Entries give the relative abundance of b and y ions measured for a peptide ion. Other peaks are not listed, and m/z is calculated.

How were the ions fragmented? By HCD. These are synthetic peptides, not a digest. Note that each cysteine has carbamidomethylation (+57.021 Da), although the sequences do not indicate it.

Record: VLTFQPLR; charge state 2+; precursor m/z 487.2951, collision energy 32
```
    175.12:91 [y1]
    213.16:242 [b2]
    257.16:6 [y4^2]
    288.20:9 [y2]
    314.21:51 [b3]
    330.70:22 [y5^2]
    381.22:9 [y6^2]
    385.26:314 [y3]
    437.76:2 [y7^2]
    461.28:3 [b4]
    513.31:213 [y4]
    589.33:2 [b5]
    660.38:315 [y5]
    761.43:999 [y6]
    874.51:116 [y7]
```

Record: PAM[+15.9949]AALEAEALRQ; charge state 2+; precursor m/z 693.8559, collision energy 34
```
    147.08:255 [y1]
    169.10:551 [b2]
    303.18:107 [y2]
    316.13:820 [b3]
    387.17:403 [b4]
    416.26:82 [y3]
    458.21:314 [b5]
    487.30:293 [y4]
    571.29:84 [b6]
    609.81:12 [y11^2]
    616.34:205 [y5]
    620.82:22 [b12^2]
    687.38:684 [y6]
    700.33:31 [b7]
    771.37:19 [b8]
    816.42:859 [y7]
    900.41:22 [b9]
    929.51:999 [y8]
    1000.54:837 [y9]
    1071.58:841 [y10]
    1218.61:136 [y11]
    1289.65:99 [y12]
```

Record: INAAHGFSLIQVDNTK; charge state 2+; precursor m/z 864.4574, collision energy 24
```
    147.11:112 [y1]
    228.13:162 [b2]
    248.16:186 [y2]
    299.17:385 [b3]
    362.20:333 [y3]
    370.21:193 [b4]
    477.23:449 [y4]
    507.27:726 [b5]
    564.29:204 [b6]
    576.30:241 [y5]
    576.81:26 [b11^2]
    679.86:999 [y12^2]
    683.86:27 [b13^2]
    704.36:361 [y6]
    711.36:275 [b7]
    715.38:308 [y13^2]
    740.88:25 [b14^2]
    750.89:358 [y14^2]
    791.40:176 [b15^2]
    798.39:94 [b8]
    807.92:284 [y15^2]
    817.44:206 [y7]
    911.47:149 [b9]
    930.53:95 [y8]
    1017.56:374 [y9]
    1024.56:344 [b10]
    1152.62:235 [b11]
    1164.63:197 [y10]
    1221.65:945 [y11]
    1251.68:216 [b12]
    1358.71:351 [y12]
    1366.71:162 [b13]
    1429.74:64 [y13]
    1480.75:90 [b14]
    1500.78:46 [y14]
    1581.80:31 [b15]
```

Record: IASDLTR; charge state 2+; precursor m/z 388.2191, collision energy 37
```
    175.12:999 [y1]
    185.13:232 [b2]
    272.16:8 [b3]
    276.17:124 [y2]
    387.19:38 [b4]
    389.25:961 [y3]
    504.28:173 [y4]
    591.31:852 [y5]
    662.35:933 [y6]
```

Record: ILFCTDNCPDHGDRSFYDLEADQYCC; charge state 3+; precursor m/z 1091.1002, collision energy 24
```
    179.05:384 [y1]
    227.18:492 [b2]
    339.08:999 [y2]
    374.24:46 [b3]
    502.14:316 [y3]
    630.20:89 [y4]
    750.35:73 [b6]
    816.27:72 [y6]
    945.31:88 [y7]
    1058.39:58 [y8]
    1107.45:229 [b18^2]
    1164.00:158 [b19^2]
    1204.45:94 [y19^2]
    1228.52:376 [b20^2]
    1261.48:98 [y20^2]
    1264.04:245 [b21^2]
    1318.99:84 [y21^2]
    1321.55:301 [b22^2]
    1369.51:110 [y22^2]
    1385.58:625 [b23^2]
    1449.53:284 [y23^2]
    1467.11:576 [b24^2]
    1523.06:472 [y24^2]
    1547.13:235 [b25^2]
    1579.60:47 [y25^2]
```

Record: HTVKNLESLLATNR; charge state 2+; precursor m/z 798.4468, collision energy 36
```
    175.12:749 [y1]
    239.11:999 [b2]
    461.25:118 [y4]
    774.45:344 [y7]
    903.49:410 [y8]
    1016.57:379 [y9]
    1130.62:615 [y10]
    1258.71:440 [y11]
    1357.78:425 [y12]
```